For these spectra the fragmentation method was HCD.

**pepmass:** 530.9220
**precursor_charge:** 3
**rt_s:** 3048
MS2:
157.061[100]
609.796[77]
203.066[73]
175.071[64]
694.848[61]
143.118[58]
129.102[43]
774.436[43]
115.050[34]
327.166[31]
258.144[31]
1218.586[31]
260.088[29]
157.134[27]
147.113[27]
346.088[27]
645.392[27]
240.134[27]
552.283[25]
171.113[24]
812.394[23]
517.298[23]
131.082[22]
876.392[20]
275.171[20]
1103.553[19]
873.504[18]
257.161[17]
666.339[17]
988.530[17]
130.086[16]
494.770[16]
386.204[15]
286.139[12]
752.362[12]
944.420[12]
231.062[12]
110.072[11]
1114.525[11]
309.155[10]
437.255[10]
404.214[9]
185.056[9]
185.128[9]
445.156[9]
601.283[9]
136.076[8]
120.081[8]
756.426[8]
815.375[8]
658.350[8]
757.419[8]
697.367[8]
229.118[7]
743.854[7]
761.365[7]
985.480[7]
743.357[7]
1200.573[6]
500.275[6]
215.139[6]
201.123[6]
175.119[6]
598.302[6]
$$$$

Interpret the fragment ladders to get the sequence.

Precursor m/z 530.9220 at 3+ works out to 1589.744 Da neutral mass.

Reading from the C-terminal end, the y series starts at water plus a proton (19.018):
y1 147.113: +128.095 = K
y2 275.171: +128.058 = Q
y3 404.214: +129.043 = E
y4 517.298: +113.084 = L/I
y5 645.392: +128.094 = K
y6 774.436: +129.044 = E
y7 873.504: +99.068 = V
y8 988.530: +115.026 = D
y9 1103.553: +115.023 = D
y10 1218.586: +115.033 = D
From the last y ion to the whole peptide (MH+): 372.17 = maybe W + W

b series, read from the N-terminus, beginning at a proton (1.007):
b2 203.066: +202.059 = a gap that could be A + M, or D + S
b3 260.088: +57.022 = G

Joining the ladders at b 260.088 and y 1218.586: 113.08 = L/I

Putting the steps together: {202.059}GLDDDVEKLEQK. This is not a full sequence. Each L may be isoleucine.

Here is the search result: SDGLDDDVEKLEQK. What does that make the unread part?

The gap of 202.059 is SD, calculated 202.059.
Its calculated mass is 1589.742 Da, and the precursor gives 1589.744.

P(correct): 99%
Explained peaks: 129.10 is y1-H2O, 130.09 is y1-NH3, 143.12 is internal GL-CO, 147.11 is y1, 171.11 is internal GL, 175.07 is a2, 185.06 is b2-H2O, 201.12 is internal LD-CO, 203.07 is b2, 229.12 is internal LD, 231.06 is internal DD, 257.16 is y2-H2O, 258.14 is y2-NH3, 260.09 is b3, 275.17 is y2, 286.14 is internal DGL, 346.09 is internal DDD, 386.20 is y3-H2O, 404.21 is y3, 437.26 is y7^2, 445.16 is internal DDDV, 494.77 is y8^2, 500.28 is y4-NH3, 517.30 is y4, 552.28 is y9^2, 601.28 is y10-NH3^2, 609.80 is y10^2, 645.39 is y5, 666.34 is y11^2, 694.85 is y12^2, 743.36 is y13-H2O^2, 743.85 is y13-NH3^2, 752.36 is y13^2, 756.43 is y6-H2O, 774.44 is y6, 873.50 is y7, 988.53 is y8, 1103.55 is y9, 1200.57 is y10-H2O, 1218.59 is y10